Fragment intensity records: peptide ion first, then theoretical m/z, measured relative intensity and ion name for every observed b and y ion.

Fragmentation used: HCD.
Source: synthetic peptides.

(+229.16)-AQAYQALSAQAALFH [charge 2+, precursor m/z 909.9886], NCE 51
{156.077, 100} [y1], {301.207, 34} [b1], {303.145, 7} [y2], {429.266, 46} [b2], {500.303, 54} [b3], {663.366, 21} [b4], {791.425, 15} [b5], {862.462, 8} [b6]

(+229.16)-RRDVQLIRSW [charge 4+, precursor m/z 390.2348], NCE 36
{181.462, 5} [b2³⁺], {205.097, 13} [y1], {219.805, 100} [b3³⁺], {271.690, 10} [b2²⁺], {292.129, 5} [y2], {295.514, 25} [b5³⁺], {329.203, 8} [b3²⁺], {333.208, 8} [b6³⁺],
{378.738, 45} [b4²⁺], {442.767, 29} [b5²⁺], {448.230, 36} [y3], {499.309, 13} [b6²⁺], {561.314, 53} [y4], {674.398, 25} [y5], {802.457, 7} [y6], {901.525, 13} [y7]

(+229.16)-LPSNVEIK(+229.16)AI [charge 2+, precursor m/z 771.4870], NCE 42
{343.254, 100} [b1], {440.307, 3} [b2], {527.339, 3} [b3], {560.397, 34} [y3], {641.382, 12} [b4], {670.421, 5} [b8²⁺], {673.481, 18} [y4], {705.940, 1} [b9²⁺],
{740.450, 6} [b5], {802.524, 12} [y5], {869.493, 14} [b6], {901.592, 4} [y6], {982.577, 5} [b7], {1015.635, 2} [y7], {1102.667, 4} [y8], {1199.720, 18} [y9]

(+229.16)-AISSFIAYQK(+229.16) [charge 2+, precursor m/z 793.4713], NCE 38
{301.207, 100} [b1], {376.276, 54} [y1], {414.291, 50} [b2], {501.323, 28} [b3], {504.334, 37} [y2], {588.355, 35} [b4], {667.398, 35} [y3], {735.424, 48} [b5],
{738.435, 41} [y4], {848.508, 36} [b6], {851.519, 15} [y5], {919.545, 31} [b7], {998.587, 7} [y6], {1082.608, 10} [b8], {1085.619, 8} [y7], {1172.651, 17} [y8],
{1210.667, 5} [b9], {1285.735, 7} [y9]

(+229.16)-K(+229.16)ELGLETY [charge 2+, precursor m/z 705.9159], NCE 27
{182.081, 7} [y1], {283.129, 13} [y2], {412.171, 1} [y3], {443.792, 9} [b4²⁺], {500.334, 25} [b5²⁺], {564.855, 100} [b6²⁺], {587.428, 3} [b1], {615.379, 78} [b7²⁺],
{695.361, 2} [y6], {716.471, 4} [b2], {829.555, 3} [b3], {886.576, 3} [b4], {999.660, 5} [b5], {1128.703, 7} [b6]

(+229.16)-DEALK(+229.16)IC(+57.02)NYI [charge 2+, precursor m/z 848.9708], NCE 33
{132.102, 1} [y1], {295.165, 4} [y2], {345.197, 29} [b1], {474.240, 25} [b2], {508.313, 45} [b5²⁺], {545.277, 16} [b3], {564.855, 42} [b6²⁺], {569.239, 5} [y4],
{644.870, 41} [b7²⁺], {658.361, 16} [b4], {701.892, 100} [b8²⁺], {783.424, 100} [b9²⁺], {1015.619, 12} [b5], {1039.581, 16} [y6], {1128.703, 8} [b6], {1152.665, 6} [y7],
{1223.702, 9} [y8], {1352.745, 10} [y9]

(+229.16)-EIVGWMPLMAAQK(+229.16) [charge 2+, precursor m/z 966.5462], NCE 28
{359.213, 30} [b1], {376.276, 19} [y1], {472.297, 43} [b2], {494.297, 3} [y7²⁺], {504.334, 14} [y2], {559.817, 1} [y8²⁺], {571.365, 54} [b3], {575.371, 16} [y3],
{628.387, 27} [b4], {646.409, 15} [y4], {777.449, 11} [y5], {814.466, 45} [b5], {890.533, 3} [y6], {945.507, 79} [b6], {987.586, 100} [y7], {1118.626, 33} [y8],
{1155.643, 6} [b8], {1286.684, 6} [b9], {1304.706, 9} [y9], {1357.721, 6} [b10], {1361.727, 35} [y10], {1428.758, 4} [b11], {1460.796, 17} [y11], {1556.817, 3} [b12],
{1573.880, 7} [y12]

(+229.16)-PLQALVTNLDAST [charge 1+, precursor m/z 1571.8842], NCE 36
{440.307, 33} [b2], {568.366, 78} [b3], {639.403, 100} [b4], {752.487, 83} [b5], {851.555, 34} [b6], {952.603, 13} [b7], {1066.646, 10} [b8], {1179.730, 2} [b9],
{1294.757, 7} [b10]

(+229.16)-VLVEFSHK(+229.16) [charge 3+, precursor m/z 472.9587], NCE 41
{257.171, 45} [y2²⁺], {300.687, 12} [y3²⁺], {329.239, 56} [b1], {374.221, 1} [y4²⁺], {376.276, 98} [y1], {442.323, 100} [b2], {513.335, 31} [y2], {541.391, 69} [b3],
{600.367, 25} [y3], {670.434, 73} [b4], {747.435, 7} [y4], {817.502, 10} [b5], {876.478, 5} [y5], {904.534, 3} [b6]

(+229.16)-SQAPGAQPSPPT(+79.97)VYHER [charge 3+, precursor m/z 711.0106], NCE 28
{175.119, 7} [y1], {304.162, 3} [y2], {352.180, 1} [y5²⁺], {441.220, 6} [y3], {445.261, 10} [b2], {516.298, 77} [b3], {539.740, 100} [y8²⁺], {604.284, 12} [y4],
{631.782, 18} [y10²⁺], {670.372, 39} [b5], {703.352, 8} [y5], {741.409, 51} [b6], {808.367, 2} [y14²⁺], {869.468, 75} [b7], {1053.553, 22} [b9], {1078.472, 18} [y8],
{1262.557, 17} [y10]

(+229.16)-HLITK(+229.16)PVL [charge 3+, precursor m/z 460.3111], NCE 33
{132.102, 2} [y1], {184.118, 1} [b1²⁺], {231.170, 5} [y2], {240.660, 5} [b2²⁺], {297.202, 4} [b3²⁺], {328.223, 18} [y3], {347.726, 3} [b4²⁺], {367.229, 29} [b1],
{480.313, 33} [b2], {526.355, 100} [b5²⁺], {593.397, 6} [b3], {624.416, 4} [b7²⁺], {685.481, 7} [y4], {694.445, 3} [b4], {786.529, 9} [y5]

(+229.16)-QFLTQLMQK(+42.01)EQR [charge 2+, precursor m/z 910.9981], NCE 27
{175.119, 43} [y1], {303.178, 61} [y2], {358.229, 100} [b1], {432.220, 13} [y3], {505.297, 49} [b2], {602.326, 14} [y4], {618.381, 68} [b3], {695.392, 14} [b9²⁺],
{719.429, 24} [b4], {730.384, 23} [y5], {847.488, 27} [b5], {861.425, 31} [y6], {960.572, 40} [b6], {974.509, 23} [y7], {1091.612, 21} [b7], {1102.567, 29} [y8],
{1203.615, 44} [y9], {1219.671, 13} [b8], {1316.699, 25} [y10], {1389.776, 7} [b9], {1463.767, 39} [y11], {1518.819, 22} [b10], {1646.877, 9} [b11]

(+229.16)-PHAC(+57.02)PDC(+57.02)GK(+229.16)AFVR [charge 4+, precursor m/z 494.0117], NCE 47
{175.119, 35} [y1], {232.645, 100} [b2²⁺], {268.163, 14} [b3²⁺], {274.187, 4} [y2], {327.223, 8} [b1], {348.178, 3} [b4²⁺], {421.256, 4} [y3], {425.279, 1} [y5²⁺],
{453.790, 7} [y6²⁺], {464.282, 78} [b2], {492.293, 5} [y4], {533.805, 21} [y7²⁺], {535.319, 25} [b3], {591.319, 9} [y8²⁺], {639.845, 11} [y9²⁺], {695.350, 2} [b4],
{719.860, 1} [y10²⁺]